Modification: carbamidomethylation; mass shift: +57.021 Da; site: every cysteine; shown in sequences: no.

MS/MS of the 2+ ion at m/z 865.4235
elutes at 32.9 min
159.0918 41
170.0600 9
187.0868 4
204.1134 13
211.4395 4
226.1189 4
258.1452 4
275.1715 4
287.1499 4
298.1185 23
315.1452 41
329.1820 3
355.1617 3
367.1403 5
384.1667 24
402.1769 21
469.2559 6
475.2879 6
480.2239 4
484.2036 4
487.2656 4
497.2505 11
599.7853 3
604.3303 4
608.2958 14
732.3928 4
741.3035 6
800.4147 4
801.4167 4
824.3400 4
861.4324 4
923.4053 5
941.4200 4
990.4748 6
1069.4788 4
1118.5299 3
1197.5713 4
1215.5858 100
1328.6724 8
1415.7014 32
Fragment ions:
y2 +QK: 275.1715
y4 +TV: 475.2879
y5 +E: 604.3303
y6 +Q: 732.3928
y7 +E: 861.4324
y8 +E: 990.4748
y9 +Q: 1118.5299
y10 +P: 1215.5858
y10^2: 608.2958
y11 +L: 1328.6724
y12 +S: 1415.7014
b2 +WQ: 315.1452
b3 +S: 402.1769
y2-NH3: 258.1452
y10-H2O: 1197.5713
y10-NH3^2: 599.7853
b2-NH3: 298.1185
b3-H2O: 384.1667
b4-H2O: 497.2505
a2: 287.1499
internal PQ: 226.1189
internal QSL: 329.1820
internal PQE: 355.1617
internal PQEE: 484.2036
internal PQEEQE: 741.3035
Imm-W: 159.0918
Putative peptide: WQSLPQEEQETVQK, 0.99
PTMs: none
Chemical formula: C75H116N20O27
Monoisotopic mass: 1728.8319 Da
Precursor mass error: +0.3 ppm
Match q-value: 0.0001
Protein: Phycocyanin alpha phycocyanobilin lyase CpcF (cpcF, P72652)
Protein positions: 132-145
Observed mass: 1728.832 Da

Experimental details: Species of origin: Synechocystis sp. PCC 6803 substr. GT-I. Conditions of this sample: strain: PCC 6803 substrain GT-I; material: cells; medium: BG-11; setting: turbidostat photobioreactor, artificial day-night light regime, 7% CO2. Cleaved with trypsin. Precursors were fragmented using HCD; instrument: Q Exactive HF.